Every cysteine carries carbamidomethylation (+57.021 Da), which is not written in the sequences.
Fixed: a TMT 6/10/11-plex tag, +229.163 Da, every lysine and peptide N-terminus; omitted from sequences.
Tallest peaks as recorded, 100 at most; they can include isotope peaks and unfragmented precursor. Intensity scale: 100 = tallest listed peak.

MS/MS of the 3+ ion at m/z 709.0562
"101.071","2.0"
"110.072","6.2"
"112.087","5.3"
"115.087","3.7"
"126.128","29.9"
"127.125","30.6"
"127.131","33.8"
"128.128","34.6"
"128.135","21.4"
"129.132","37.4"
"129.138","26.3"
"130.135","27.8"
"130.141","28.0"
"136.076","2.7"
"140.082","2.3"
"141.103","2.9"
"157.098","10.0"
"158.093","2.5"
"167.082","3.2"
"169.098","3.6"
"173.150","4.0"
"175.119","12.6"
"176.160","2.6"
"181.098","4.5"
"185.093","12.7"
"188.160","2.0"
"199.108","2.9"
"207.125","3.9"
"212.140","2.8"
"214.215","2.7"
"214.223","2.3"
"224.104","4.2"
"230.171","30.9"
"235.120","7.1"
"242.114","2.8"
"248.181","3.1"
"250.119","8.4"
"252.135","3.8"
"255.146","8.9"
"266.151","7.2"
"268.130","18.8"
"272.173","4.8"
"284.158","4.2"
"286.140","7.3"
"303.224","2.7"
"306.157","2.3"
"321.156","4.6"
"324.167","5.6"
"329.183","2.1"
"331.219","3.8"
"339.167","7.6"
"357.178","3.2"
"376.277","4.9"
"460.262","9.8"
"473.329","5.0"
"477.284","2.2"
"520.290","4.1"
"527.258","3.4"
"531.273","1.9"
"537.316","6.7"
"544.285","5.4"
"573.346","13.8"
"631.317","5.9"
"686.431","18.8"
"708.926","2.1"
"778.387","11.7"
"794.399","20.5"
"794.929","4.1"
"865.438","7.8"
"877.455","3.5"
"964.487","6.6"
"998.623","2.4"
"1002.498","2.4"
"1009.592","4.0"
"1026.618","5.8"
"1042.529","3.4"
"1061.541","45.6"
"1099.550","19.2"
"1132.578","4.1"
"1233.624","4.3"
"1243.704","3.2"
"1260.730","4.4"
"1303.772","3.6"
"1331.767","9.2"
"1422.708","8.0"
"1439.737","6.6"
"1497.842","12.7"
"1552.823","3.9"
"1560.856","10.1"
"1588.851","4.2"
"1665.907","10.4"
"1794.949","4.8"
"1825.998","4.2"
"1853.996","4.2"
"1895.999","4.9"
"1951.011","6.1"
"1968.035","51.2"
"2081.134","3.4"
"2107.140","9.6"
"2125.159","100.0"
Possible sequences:
1. TELLPSRPHAPCPPAPR: near certain, 99%
Mods: only the fixed ones; Formula: C91[13C]4H154N27[15N]O25S; Calculated mass: 2124.1465 Da; Matched intensity: 65%; Cleavages seen: 11 of 16; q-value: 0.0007; From protein: AT-rich interactive domain-containing protein 1A (ARID1A, O14497); Measured neutral mass: 2124.147 Da
What each peak is: {"175.12": "y1", "272.17": "y2", "537.32": "y5", "794.40": "y7", "865.44": "y8", "1002.50": "y9", "1099.55": "y10", "1439.74": "y13", "1552.82": "y14", "1665.91": "y15", "1794.95": "y16", "331.22": "b1", "460.26": "b2", "573.35": "b3", "686.43": "b4", "1026.62": "b7", "1260.73": "b9", "1331.77": "b10", "1588.85": "b12", "794.93": "b12++", "1854.00": "b15", "158.09": "y1-NH3", "255.15": "y2-NH3", "520.29": "y5-NH3", "1422.71": "y13-NH3", "1009.59": "b7-NH3", "1243.70": "b9-NH3", "303.22": "a1", "998.62": "a7", "1303.77": "a10", "1560.86": "a12", "1826.00": "a15", "2125.16": "prec", "266.15": "int. PPA", "306.16": "int. PHA", "110.07": "immonium H", "112.09": "immonium R-NH3", "230.17": "whole tag", "126.13": "tag reporter", "127.13": "tag reporter", "127.13": "tag reporter", "128.13": "tag reporter", "128.14": "tag reporter", "129.13": "tag reporter", "129.14": "tag reporter", "130.14": "tag reporter", "130.14": "tag reporter"}

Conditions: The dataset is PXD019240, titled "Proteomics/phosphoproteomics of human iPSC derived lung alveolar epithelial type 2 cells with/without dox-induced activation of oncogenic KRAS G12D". The sample analysed here came from Homo sapiens. Digestion: trypsin. Mass spectrometer used: Q Exactive HF-X. Fragment m/z values are singly charged equivalents where a charge could be assigned, and as recorded otherwise.